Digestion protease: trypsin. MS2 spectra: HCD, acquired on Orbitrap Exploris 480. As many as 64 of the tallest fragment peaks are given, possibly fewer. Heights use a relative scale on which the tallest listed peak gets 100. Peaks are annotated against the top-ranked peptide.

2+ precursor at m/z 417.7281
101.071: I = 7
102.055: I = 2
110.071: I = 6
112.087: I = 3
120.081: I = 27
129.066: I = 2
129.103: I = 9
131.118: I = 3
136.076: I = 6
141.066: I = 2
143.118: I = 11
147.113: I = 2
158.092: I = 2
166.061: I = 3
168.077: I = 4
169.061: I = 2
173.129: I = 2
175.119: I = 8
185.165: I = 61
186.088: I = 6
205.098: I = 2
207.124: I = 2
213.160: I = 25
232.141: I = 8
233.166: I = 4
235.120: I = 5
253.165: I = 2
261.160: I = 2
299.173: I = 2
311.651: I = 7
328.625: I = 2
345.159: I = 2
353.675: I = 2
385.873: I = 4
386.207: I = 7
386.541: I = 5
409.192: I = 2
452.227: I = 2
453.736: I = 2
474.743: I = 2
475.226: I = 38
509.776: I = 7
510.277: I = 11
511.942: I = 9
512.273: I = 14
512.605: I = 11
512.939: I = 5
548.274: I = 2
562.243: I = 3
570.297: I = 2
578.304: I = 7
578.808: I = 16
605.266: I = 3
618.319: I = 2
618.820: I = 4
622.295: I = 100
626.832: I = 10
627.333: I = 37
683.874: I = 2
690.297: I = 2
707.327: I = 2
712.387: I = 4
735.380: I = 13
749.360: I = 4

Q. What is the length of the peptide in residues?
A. Its length is 8 residues.

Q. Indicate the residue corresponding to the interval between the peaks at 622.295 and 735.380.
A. Observed difference: 113.085. Matching residue: leucine or isoleucine (L/I). Residue mass: 113.084.

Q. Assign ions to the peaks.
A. 175.119 -> y1 +R; 232.141 -> y2 +G; 475.226 -> y5 +GGE; 622.295 -> y6 +F; 311.651 -> y6 2+; 735.380 -> y7 +L; 213.160 -> b2 +VL; 158.092 -> y1-NH3; 605.266 -> y6-NH3; 185.165 -> a2; 205.098 -> FG internal; 233.166 -> LF-CO internal; 261.160 -> LF internal; 102.055 -> immonium E; 112.087 -> immonium R-NH3; 120.081 -> immonium F

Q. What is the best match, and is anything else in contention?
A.
1. VLFGGEGR (prob. 98%)

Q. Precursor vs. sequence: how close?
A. The deviation from the calculated m/z of 417.7271 is +2.5 ppm.